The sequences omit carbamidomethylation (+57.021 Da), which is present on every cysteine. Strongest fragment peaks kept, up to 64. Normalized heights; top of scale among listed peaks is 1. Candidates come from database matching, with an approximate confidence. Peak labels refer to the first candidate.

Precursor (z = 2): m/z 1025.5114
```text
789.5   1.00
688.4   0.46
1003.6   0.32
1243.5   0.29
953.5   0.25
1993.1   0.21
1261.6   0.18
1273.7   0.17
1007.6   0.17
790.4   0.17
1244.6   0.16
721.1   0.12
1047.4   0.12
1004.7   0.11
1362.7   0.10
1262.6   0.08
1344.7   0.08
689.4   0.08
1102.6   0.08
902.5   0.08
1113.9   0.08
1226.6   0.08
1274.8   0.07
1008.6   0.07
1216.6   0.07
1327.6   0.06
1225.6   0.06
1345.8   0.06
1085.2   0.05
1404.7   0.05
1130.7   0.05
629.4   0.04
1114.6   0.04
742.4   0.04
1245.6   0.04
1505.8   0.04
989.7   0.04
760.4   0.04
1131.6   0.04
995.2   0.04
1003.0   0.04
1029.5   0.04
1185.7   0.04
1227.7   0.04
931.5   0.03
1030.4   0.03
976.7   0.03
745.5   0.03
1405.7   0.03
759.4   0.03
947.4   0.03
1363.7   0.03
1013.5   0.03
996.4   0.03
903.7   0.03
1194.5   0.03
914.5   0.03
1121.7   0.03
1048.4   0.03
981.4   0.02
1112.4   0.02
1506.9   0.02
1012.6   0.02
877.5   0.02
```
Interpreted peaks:
688.4,y6
789.5,y7
902.5,y8
1003.6,y9
1102.6,y10
1216.6,y11
1273.7,y12
1404.7,y13
1505.8,y14
1047.4,b10
1261.6,b12
1362.7,b13
629.4,b6-NH3
759.4,b7-H2O
760.4,b7-NH3
931.5,b9-NH3
1029.5,b10-H2O
1243.5,b12-H2O
1344.7,b13-H2O
689.4,y6 M+1
790.4,y7 M+1
903.7,y8 M+1
1004.7,y9 M+1
1048.4,b10 M+1
1262.6,b12 M+1
1274.8,y12 M+1
1363.7,b13 M+1
1405.7,y13 M+1
1506.9,y14 M+1
Assignment: TLDNTTMGNVTITPTESVR
How sure: 99%
Other possibilities: none in contention
PTMs: none
Molecular formula: C84H144N24O33S
Monoisotopic mass: 2049.0048 Da
Mass error: +1.7 ppm
Cleavages seen: 9 of 18
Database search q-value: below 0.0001
Observed mass: 2049.008 Da
Residues the ladder does not order: T1-T5, P14-R19

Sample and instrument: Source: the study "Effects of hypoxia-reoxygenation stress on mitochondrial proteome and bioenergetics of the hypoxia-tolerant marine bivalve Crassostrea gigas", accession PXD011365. Sample origin: Magallana gigas. The digesting enzyme was trypsin. Fragment masses are of low resolution, good to about 0.5 m/z.